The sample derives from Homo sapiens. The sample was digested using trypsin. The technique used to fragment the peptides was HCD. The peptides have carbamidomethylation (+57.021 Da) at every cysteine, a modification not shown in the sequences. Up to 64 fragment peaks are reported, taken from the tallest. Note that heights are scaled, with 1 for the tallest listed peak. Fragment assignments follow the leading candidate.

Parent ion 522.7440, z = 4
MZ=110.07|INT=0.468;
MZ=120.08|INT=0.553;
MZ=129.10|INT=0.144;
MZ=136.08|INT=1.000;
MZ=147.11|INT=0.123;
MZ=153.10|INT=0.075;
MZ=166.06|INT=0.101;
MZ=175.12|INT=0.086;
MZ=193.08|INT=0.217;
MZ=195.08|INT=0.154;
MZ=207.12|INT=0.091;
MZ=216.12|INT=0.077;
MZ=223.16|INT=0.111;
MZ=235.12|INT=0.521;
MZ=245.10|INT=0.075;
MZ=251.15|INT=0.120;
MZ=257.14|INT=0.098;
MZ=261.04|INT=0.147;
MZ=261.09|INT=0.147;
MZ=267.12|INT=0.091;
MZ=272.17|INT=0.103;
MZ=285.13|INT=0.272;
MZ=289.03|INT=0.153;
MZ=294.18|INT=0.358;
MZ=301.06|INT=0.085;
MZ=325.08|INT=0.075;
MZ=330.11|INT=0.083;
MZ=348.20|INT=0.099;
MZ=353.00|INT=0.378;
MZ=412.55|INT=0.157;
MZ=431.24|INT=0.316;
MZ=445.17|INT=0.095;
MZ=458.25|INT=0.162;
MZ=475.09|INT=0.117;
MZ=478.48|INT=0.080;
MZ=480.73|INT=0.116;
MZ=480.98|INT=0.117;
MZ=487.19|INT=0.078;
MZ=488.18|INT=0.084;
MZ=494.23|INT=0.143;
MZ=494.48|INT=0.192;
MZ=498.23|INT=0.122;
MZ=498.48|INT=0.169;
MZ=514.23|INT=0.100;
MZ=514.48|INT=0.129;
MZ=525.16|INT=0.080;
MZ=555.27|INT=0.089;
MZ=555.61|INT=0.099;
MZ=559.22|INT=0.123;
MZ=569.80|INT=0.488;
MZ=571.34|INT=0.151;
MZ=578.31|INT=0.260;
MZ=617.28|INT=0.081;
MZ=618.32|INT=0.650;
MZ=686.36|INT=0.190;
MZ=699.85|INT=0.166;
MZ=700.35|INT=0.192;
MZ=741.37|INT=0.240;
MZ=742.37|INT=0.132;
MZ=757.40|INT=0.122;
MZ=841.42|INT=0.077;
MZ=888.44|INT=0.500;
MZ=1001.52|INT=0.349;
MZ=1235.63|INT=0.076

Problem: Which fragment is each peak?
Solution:
| m/z | ion |
|---|---|
| 110.07 | H immonium |
| 120.08 | F immonium |
| 129.10 | y1-H2O |
| 136.08 | Y immonium |
| 147.11 | y1 |
| 195.08 | b2-NH3 |
| 207.12 | int. PH-CO |
| 216.12 | y3++ |
| 223.16 | int. HI-CO |
| 235.12 | int. PH |
| 245.10 | int. PM[Oxidation] |
| 251.15 | int. HI |
| 257.14 | int. FH-CO |
| 285.13 | int. FH |
| 294.18 | y2 |
| 348.20 | int. PHI |
| 412.55 | y9+++ |
| 431.24 | y3 |
| 445.17 | int. PM[Oxidation]EA |
| 488.18 | b4 |
| 494.23 | y15++++ |
| 494.48 | y15++++ isotope |
| 559.22 | b5 |
| 569.80 | y8++ |
| 578.31 | y4 |
| 618.32 | y9++ |
| 699.85 | y10++ |
| 700.35 | y10++ isotope |
| 741.37 | y5 |
| 888.44 | y6 |
| 1001.52 | y7 |
| 1235.63 | y9 |

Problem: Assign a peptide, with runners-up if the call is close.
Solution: NPM[Oxidation]EAMYPHIFYFHFK, high